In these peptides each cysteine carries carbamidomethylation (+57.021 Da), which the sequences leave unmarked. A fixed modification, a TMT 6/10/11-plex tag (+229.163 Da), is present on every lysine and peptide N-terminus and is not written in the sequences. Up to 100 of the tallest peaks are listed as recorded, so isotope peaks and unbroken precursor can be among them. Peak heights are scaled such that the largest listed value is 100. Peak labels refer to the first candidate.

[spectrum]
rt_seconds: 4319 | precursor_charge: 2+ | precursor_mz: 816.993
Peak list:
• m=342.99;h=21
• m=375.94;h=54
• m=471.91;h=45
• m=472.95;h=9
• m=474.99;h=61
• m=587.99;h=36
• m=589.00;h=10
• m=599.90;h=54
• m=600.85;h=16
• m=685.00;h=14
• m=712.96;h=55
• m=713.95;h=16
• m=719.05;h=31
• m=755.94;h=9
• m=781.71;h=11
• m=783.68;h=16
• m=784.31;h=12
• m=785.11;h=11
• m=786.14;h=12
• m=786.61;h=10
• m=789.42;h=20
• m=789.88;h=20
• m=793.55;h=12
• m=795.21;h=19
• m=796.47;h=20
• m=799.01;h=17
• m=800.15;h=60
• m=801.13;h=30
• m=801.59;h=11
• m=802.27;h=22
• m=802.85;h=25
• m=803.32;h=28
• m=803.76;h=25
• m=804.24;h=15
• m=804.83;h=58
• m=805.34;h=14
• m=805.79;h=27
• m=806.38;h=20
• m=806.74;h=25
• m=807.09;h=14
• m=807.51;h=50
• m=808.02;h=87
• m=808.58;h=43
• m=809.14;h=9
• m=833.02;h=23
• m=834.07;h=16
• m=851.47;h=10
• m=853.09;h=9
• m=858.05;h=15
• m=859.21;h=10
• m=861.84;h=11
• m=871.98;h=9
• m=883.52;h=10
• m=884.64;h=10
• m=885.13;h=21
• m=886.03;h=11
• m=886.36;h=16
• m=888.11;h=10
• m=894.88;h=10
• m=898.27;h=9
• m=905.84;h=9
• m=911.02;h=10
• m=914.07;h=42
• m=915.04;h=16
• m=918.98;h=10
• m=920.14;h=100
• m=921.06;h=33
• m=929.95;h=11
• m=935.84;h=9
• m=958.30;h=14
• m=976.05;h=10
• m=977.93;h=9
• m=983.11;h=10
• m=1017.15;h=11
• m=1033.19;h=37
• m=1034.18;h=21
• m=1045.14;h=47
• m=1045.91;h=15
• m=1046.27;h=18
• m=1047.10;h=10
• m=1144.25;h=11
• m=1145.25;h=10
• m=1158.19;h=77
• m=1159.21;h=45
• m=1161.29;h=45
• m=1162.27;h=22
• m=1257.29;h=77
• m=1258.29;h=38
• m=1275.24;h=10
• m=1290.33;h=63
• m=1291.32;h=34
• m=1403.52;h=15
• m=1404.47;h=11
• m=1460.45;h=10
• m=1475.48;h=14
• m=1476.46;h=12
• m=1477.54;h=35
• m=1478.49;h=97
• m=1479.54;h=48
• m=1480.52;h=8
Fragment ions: y1 (375.94), y2 (474.99), y3 (587.99), y4 (719.05), y5 (833.02), y6 (920.14), y7 (1033.19), y8 (1161.29), y9 (1290.33), b1 (342.99), b2 (471.91), b3 (599.90), b4 (712.96), b5 (800.15), b6 (914.07), b7 (1045.14), b8 (1158.19), b9 (1257.29), y8-NH3 (1144.25), a4 (685.00), precursor-H2O²⁺ (807.51), b2 isotope (472.95), y3 isotope (589.00), b3 isotope (600.85), b4 isotope (713.95), b5 isotope (801.13), b6 isotope (915.04), y6 isotope (921.06), y7 isotope (1034.18), y8-NH3 isotope (1145.25), b8 isotope (1159.21), y8 isotope (1162.27), b9 isotope (1258.29), y9 isotope (1291.32)
Peptide call: IEQLSNMIVK, 0.99
Mods: only the fixed ones; Backbone bonds with an ion: 9 of 9; Residues whose order the peaks leave open: none

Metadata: Taxon: Homo sapiens. Lens capsule and aqueous humor from cataract surgery patients with exfoliation syndrome or exfoliation glaucoma were compared with cataract controls using TMT proteomics. The aim was to define the composition of exfoliation material and find biomarkers. Sample details: material: lens capsule; fraction: 35% acetonitrile elution step. The proteins underwent trypsin digestion. Mass spectrometer Orbitrap Fusion, fragmentation CID. Low-resolution MS/MS; allow 0.5 m/z on fragment masses.